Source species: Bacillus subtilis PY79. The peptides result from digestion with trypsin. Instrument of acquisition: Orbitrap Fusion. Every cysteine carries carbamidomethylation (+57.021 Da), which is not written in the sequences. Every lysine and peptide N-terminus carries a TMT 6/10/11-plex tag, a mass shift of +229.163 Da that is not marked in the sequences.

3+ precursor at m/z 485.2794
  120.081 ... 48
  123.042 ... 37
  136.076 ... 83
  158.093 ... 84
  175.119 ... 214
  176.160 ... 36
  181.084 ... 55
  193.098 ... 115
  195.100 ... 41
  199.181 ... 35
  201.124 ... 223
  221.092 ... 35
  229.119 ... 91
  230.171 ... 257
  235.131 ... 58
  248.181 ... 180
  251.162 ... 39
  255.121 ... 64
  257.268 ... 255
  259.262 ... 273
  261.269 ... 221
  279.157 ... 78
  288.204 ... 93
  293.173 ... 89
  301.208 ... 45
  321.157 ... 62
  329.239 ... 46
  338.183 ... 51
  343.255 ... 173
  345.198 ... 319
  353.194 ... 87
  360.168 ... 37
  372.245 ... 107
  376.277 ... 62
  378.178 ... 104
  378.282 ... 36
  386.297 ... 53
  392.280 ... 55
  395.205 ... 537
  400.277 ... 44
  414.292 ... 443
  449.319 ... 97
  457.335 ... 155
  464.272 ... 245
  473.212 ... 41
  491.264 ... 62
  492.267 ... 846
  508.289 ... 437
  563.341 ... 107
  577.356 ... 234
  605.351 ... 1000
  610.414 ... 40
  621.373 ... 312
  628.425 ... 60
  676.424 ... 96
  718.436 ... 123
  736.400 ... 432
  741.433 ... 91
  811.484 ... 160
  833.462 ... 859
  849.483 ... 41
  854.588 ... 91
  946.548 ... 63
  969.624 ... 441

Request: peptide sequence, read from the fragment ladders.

Charge 3+ and m/z 485.2794 put the neutral mass of the precursor at 1452.816 Da.

y fragments, read from the C-terminus, starting with one water and one proton (19.018):
y1 175.119: +156.101 = R
y2 338.183: +163.064 = Y
y3 395.205: +57.022 = G
y4 508.289: +113.084 = L/I
y5 621.373: +113.084 = L/I
y6 736.400: +115.027 = D
y7 849.483: +113.083 = L/I
Spacing between the final y ion and MH+: 604.34 = an open gap

b series (read from the N-terminus; start 1.007, a proton):
b1 345.198: +344.191 = D with the terminal +229.16
b2 492.267: +147.069 = F
b3 605.351: +113.084 = L/I
b4 718.436: +113.085 = L/I
b5 833.462: +115.026 = D
b6 946.548: +113.086 = L/I

The matched peptide reads DFLIDLIGYR and has a calculated mass of 1452.818 Da. Caveat: nothing in these steps tells L from I.

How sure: confident, 99%
Peak assignments: F immonium at 120.081; Y immonium at 136.076; y1-NH3 at 158.093; y1 at 175.119; int GY-CO at 193.098; int ID-CO at 201.124; int GY at 221.092; int ID at 229.119; intact tag at 230.171; y2-NH3 at 321.157; y2 at 338.183; b1 at 345.198; y3-NH3 at 378.178; y3 at 395.205; a2 at 464.272; y4-NH3 at 491.264; b2 at 492.267; y4 at 508.289; a3 at 577.356; b3 at 605.351; y5 at 621.373; b4 at 718.436; y6 at 736.400; b5 at 833.462; y7 at 849.483; b6 at 946.548